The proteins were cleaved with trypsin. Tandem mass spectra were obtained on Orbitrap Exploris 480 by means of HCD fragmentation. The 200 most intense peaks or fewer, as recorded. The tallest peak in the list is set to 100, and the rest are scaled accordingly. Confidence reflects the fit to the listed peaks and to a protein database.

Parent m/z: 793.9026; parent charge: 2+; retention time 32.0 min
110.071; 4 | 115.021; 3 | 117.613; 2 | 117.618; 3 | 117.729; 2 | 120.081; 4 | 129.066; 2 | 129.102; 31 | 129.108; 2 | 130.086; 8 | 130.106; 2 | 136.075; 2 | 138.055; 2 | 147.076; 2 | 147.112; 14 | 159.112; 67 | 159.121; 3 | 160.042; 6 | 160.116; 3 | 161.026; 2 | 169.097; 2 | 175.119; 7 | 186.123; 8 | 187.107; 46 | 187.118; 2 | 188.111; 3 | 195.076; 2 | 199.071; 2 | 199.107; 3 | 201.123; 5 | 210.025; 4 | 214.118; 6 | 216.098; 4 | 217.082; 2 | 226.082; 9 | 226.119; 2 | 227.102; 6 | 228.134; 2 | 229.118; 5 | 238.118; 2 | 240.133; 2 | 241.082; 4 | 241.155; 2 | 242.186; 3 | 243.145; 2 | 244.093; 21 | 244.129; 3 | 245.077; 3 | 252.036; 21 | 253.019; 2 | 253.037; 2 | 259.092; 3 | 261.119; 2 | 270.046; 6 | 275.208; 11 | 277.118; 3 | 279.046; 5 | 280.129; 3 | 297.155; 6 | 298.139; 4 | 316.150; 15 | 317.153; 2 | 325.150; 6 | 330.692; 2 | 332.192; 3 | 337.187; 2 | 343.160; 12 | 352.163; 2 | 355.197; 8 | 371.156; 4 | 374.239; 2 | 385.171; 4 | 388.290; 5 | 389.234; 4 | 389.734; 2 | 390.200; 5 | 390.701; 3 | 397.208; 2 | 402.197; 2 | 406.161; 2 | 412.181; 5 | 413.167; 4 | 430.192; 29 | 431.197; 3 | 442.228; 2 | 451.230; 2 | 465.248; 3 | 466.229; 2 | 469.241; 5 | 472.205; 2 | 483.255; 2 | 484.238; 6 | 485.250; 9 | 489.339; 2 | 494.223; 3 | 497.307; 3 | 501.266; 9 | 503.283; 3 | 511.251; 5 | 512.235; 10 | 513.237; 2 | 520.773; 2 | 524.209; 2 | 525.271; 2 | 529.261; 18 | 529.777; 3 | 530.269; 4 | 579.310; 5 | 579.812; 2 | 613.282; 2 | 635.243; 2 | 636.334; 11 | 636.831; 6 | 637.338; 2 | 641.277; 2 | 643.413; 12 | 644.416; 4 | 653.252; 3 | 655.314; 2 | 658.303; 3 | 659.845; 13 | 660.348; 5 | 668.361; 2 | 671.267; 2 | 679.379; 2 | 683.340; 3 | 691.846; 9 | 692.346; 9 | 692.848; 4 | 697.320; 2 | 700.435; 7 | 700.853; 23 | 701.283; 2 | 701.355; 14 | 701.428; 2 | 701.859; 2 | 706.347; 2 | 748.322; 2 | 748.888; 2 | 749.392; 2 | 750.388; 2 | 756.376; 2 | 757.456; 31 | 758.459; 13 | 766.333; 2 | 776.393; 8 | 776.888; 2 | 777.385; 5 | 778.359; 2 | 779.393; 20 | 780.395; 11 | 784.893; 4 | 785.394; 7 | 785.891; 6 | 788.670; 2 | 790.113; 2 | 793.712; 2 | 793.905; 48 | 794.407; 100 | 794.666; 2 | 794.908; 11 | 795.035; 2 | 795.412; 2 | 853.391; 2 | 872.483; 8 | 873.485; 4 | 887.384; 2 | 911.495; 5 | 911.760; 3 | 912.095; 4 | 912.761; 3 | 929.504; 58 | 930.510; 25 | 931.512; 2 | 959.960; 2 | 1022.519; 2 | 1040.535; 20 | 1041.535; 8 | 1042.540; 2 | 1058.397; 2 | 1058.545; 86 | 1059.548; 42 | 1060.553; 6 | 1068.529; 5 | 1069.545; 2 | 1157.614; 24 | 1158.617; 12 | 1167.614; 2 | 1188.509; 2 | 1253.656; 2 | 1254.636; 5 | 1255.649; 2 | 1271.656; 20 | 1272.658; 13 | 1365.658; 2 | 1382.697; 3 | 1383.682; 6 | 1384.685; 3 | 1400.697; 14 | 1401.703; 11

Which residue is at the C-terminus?
Lysine, K.

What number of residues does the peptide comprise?
A total of 16 residues.

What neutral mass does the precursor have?
Subtract 1.00728 from the m/z and multiply the result by 2: 1585.791 Da.

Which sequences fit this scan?
SVENVEGN[Deamidated]GGPGTIKK 99%

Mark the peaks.
147.112 y1, 275.208 y2, 388.290 y3, 489.339 y4, 643.413 y6, 700.435 y7, 757.456 y8, 872.483 y9, 929.504 y10, 1058.545 y11, 529.777 y11^2, 1157.614 y12, 579.310 y12^2, 1271.656 y13, 636.334 y13^2, 1400.697 y14, 700.853 y14^2, 187.107 b2, 316.150 b3, 430.192 b4, 529.261 b5, 658.303 b6, 129.102 y1-H2O, 130.086 y1-NH3, 911.495 y10-H2O, 1040.535 y11-H2O, 520.773 y11-H2O^2, 1253.656 y13-H2O, 1254.636 y13-NH3, 1382.697 y14-H2O, 1383.682 y14-NH3, 691.846 y14-H2O^2, 692.346 y14-NH3^2, 169.097 b2-H2O, 298.139 b3-H2O, 412.181 b4-H2O, 413.167 b4-NH3, 511.251 b5-H2O, 512.235 b5-NH3, 641.277 b6-NH3, 697.320 b7-H2O, 159.112 a2, 402.197 a4, 501.266 a5, 784.893 parent-H2O^2, 785.394 parent-NH3^2, 793.905 parent^2, 186.123 internal NV-CO, 201.123 internal VE-CO, 214.118 internal NV, 216.098 internal EN-CO, 226.082 internal EN-H2O, 229.118 internal VE, 242.186 internal IK, 244.093 internal EN, 325.150 internal VEN-H2O, 343.160 internal VEN, 442.228 internal VENV, 472.205 internal ENVE, 497.307 internal PGTIK, 130.106 y1-H2O iso1, 160.116 a2 iso1, 188.111 b2 iso1, 317.153 b3 iso1, 431.197 b4 iso1, 513.237 b5-NH3 iso1, 530.269 b5 iso1, 579.812 y12^2 iso1, 636.831 y13^2 iso1, 637.338 y13^2 iso2, 644.416 y6 iso1, 692.848 y14-NH3^2 iso1, 701.355 y14^2 iso1, 701.859 y14^2 iso2, 758.459 y8 iso1, 785.891 parent-NH3^2 iso1, 873.485 y9 iso1, 930.510 y10 iso1, 931.512 y10 iso2, 1041.535 y11-H2O iso1, 1042.540 y11-H2O iso2, 1059.548 y11 iso1, 1060.553 y11 iso2, 1158.617 y12 iso1, 1255.649 y13-NH3 iso1, 1272.658 y13 iso1, 1384.685 y14-NH3 iso1, 1401.703 y14 iso1

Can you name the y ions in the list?
y1, y2, y3, y4, y6, y7, y8, y9, y10, y11, y12, y13 and y14.

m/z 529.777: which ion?
Identity of m/z 529.777: y11^2 - the last 11 residues (EGNGGPGTIKK), charge 2+.

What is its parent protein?
Stress-induced protein SAM22 (PR-10, P26987, Glycine max), residues 40 to 55; number of other genes with the same peptide: 3.